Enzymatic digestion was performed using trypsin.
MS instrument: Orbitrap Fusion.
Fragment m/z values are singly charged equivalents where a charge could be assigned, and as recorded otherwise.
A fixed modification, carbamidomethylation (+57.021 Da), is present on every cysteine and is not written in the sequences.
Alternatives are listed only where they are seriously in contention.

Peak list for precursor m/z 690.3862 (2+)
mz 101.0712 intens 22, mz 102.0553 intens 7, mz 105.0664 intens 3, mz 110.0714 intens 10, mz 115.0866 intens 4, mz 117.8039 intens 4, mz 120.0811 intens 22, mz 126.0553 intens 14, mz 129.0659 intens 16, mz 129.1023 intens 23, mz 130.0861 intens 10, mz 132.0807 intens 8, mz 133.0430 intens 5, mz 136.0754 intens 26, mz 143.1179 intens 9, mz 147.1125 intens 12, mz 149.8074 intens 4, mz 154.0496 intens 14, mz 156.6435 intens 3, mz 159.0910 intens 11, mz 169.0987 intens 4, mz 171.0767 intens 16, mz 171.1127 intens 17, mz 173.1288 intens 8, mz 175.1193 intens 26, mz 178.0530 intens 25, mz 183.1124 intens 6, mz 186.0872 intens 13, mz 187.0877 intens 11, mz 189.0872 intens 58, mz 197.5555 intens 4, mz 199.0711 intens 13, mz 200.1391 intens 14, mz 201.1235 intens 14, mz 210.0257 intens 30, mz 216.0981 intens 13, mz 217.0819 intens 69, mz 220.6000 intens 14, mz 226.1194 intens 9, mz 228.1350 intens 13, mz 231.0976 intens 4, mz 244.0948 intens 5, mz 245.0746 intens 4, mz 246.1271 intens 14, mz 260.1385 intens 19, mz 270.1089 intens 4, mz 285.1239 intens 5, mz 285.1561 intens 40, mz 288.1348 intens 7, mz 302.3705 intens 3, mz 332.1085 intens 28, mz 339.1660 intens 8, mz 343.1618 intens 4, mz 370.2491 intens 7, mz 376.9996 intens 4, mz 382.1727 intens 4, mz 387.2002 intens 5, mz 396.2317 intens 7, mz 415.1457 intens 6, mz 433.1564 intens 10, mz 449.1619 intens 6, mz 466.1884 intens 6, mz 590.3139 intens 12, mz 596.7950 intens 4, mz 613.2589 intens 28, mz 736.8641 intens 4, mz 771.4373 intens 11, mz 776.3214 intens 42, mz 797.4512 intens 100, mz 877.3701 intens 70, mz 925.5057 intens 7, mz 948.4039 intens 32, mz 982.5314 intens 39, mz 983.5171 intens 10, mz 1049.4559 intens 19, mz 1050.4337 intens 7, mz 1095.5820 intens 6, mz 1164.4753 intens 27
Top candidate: VANLGQPTLVRPD (prob. 0.99)
Modified residues: none
Backbone bonds with an ion: 7 of 12
Neutral mass: 1378.758 Da
Order not fixed by the main ion series: V1-A2, P7-V10, P12-D13
Annotated peaks: y2 at 231.0976 | y3 at 387.2002 | y7 at 797.4512 | y8 at 925.5057 | y9 at 982.5314 | b2 at 171.1127 | b3 at 285.1561 | a2 at 143.1179 | imm. Q at 101.0712